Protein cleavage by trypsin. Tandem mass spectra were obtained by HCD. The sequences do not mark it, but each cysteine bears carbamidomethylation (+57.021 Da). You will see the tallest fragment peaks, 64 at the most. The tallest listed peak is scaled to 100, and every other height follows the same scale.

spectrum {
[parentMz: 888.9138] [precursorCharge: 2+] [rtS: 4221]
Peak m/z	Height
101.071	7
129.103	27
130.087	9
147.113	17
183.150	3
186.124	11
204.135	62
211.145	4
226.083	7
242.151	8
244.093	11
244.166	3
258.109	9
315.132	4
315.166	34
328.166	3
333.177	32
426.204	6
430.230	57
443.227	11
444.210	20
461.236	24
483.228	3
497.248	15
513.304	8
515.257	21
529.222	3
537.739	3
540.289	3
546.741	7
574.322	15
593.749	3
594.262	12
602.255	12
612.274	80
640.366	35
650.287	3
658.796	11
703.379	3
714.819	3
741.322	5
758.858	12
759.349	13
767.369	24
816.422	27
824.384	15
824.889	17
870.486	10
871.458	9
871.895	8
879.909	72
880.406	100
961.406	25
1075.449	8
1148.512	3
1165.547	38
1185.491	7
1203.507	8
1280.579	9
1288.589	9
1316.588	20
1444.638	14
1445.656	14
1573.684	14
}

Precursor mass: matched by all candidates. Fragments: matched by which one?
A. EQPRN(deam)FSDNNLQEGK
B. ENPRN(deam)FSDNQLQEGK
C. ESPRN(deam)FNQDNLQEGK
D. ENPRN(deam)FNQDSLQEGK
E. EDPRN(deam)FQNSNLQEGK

B, that is, ENPRN(deam)FSDNQLQEGK. In terms of matched b and y ions, the counts are 13 for A, 22 for B, 12 for C, 19 for D and 12 for E.

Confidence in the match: 0.99
Explained peaks:
147.113: y1
204.135: y2
333.177: y3
461.236: y4
574.322: y5
816.422: y7
1165.547: y10
1280.579: y11
767.369: y13^2
824.384: y14^2
244.093: b2
497.248: b4
612.274: b5
759.349: b6
961.406: b8
1075.449: b9
1203.507: b10
602.255: b10^2
1316.588: b11
658.796: b11^2
1444.638: b12
1573.684: b13
129.103: y1-18
130.087: y1-17
186.124: y2-18
315.166: y3-18
443.227: y4-18
444.210: y4-17
758.858: y13-17^2
226.083: b2-18
594.262: b5-18
529.222: b9-18^2
1185.491: b10-18
650.287: b11-17^2
1288.589: a11
879.909: parent-18^2
880.406: parent-17^2
242.151: int. QL
258.109: int. QE
315.132: int. QEG
483.228: int. NPRN(deam)
101.071: imm. Q
824.889: y14^2 iso1